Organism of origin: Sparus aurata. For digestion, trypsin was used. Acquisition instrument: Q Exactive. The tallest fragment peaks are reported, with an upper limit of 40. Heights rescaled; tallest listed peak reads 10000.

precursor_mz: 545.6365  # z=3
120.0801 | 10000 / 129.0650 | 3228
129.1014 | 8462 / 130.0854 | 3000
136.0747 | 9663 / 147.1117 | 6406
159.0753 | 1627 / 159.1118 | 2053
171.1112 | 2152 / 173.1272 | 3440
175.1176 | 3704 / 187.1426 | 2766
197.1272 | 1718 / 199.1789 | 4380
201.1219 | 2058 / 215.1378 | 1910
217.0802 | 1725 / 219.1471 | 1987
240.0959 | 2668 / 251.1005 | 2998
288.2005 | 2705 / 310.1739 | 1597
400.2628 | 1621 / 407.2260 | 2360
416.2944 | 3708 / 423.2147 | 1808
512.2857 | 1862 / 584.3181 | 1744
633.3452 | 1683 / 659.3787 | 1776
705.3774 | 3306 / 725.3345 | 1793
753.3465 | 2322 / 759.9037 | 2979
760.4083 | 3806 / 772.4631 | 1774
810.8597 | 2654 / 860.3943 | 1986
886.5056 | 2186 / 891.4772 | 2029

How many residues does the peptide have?
The peptide has 13 residues.

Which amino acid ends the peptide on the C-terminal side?
Lysine [K].

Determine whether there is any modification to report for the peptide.
Modifications to report: none.

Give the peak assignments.
y1 +K 147.1117
y3 +IR 416.2944
y5 +QD 659.3787
y6 +L 772.4631
y7 +N 886.5056
y8 2+ +H 512.2857
y10 2+ +LE 633.3452
y1-H2O 129.1014
y1-NH3 130.0854
b2-NH3 240.0959
b7-H2O 2+ 423.2147

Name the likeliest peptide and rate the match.
QQILEHNLQDIRK [almost certain]

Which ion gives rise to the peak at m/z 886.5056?
What appears at m/z 886.5056 is y7, namely the last 7 residues (NLQDIRK), charge 1+.

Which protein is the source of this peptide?
Signal transducer and activator of transcription (STAT3, A0A671XUB0), residues 140 to 152 (shared; other genes: 1).